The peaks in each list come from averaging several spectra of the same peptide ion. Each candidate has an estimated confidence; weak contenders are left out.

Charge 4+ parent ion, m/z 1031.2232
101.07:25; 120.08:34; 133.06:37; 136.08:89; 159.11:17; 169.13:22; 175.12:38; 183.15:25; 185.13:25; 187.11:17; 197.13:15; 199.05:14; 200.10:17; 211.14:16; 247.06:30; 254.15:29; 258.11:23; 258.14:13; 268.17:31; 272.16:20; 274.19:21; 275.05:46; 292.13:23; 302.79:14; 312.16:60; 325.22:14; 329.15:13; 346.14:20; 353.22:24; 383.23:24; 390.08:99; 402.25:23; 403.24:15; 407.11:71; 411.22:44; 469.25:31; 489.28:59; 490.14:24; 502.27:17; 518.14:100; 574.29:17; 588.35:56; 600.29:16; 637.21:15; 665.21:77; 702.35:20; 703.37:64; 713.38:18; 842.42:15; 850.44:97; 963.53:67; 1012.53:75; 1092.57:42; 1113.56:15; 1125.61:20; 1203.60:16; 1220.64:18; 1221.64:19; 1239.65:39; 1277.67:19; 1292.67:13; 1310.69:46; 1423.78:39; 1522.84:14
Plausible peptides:
  C[Pyro-carbamidomethyl]MDQFPVDVYQGGAGTSVN[Deamidated]MNTNEVLANIGLELMGHQK (30%)
  C[Pyro-carbamidomethyl]MDQFPVDVYQGGAGTSVNMN[Deamidated]TNEVLANIGLELMGHQK (30%)
  C[Pyro-carbamidomethyl]MDQFPVDVYQGGAGTSVNMNTN[Deamidated]EVLANIGLELMGHQK (25%)
Protein match: Aspartate ammonia-lyase (aspA, P0AC38) | Location: 89-126
Interpreted peaks under the best match:
  518.14 b4
  390.08 b3
  136.08 imm. Y
  665.21 b5
  1012.53 y9
  312.16 internal PVD
  275.05 b2
  1310.69 y12
  411.22 internal PVDV
  1423.78 y13
  1239.65 y11
  120.08 imm. F
  469.25 y4
  247.06 a2
  101.07 imm. Q
  185.13 internal LA
  490.14 a4
  292.13 internal YQ
  169.13 internal PV-CO
  1125.61 y10
  702.35 internal PVDVYQ
  346.14 internal VN[Deamidated]M
  1221.64 y11-H2O
  713.38 y6
  187.11 internal SV
  574.29 internal PVDVY
  159.11 internal SV-CO
  600.29 y5
  197.13 internal PV
  637.21 a5
  842.42 y7
  1522.84 y14
  258.14 y2-NH3
  1292.67 y12-H2O

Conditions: Organism: Escherichia coli. The technique used to fragment the peptides was HCD.